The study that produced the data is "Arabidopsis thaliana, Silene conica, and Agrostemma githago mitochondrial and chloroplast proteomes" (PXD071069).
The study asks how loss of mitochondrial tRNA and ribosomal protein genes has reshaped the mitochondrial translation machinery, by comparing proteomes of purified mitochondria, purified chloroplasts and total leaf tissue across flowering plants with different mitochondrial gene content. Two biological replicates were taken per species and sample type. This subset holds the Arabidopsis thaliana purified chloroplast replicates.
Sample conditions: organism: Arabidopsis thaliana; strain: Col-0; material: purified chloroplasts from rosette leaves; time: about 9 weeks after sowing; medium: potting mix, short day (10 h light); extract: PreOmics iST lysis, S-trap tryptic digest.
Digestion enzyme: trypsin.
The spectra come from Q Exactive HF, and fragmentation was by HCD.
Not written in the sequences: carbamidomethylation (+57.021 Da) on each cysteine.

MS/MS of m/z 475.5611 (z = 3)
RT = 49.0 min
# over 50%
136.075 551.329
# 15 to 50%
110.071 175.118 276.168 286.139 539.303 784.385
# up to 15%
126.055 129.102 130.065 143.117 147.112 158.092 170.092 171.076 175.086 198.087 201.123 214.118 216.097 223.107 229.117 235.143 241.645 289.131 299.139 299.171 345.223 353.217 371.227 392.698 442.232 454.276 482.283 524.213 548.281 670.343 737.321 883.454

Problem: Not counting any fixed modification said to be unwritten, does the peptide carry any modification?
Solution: None.

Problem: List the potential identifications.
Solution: QSYYVNMGHAVR
ID confidence: confident, 99%

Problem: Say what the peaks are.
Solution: immonium Y = 136.075 | y5 = 539.303 | y7 = 784.385 | y1 = 175.118 | immonium H = 110.071 | y6 = 670.343 | y4 = 482.283 | y3 = 345.223 | b4-18 = 524.213 | y8 = 883.454 | y7^2 = 392.698 | y8^2 = 442.232 | b2-18 = 198.087 | internal VN = 214.118 | b6-18 = 737.321 | y4^2 = 241.645 | b2 = 216.097 | y1-17 = 158.092

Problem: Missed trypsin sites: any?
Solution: No site was missed.

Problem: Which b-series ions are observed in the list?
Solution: b2.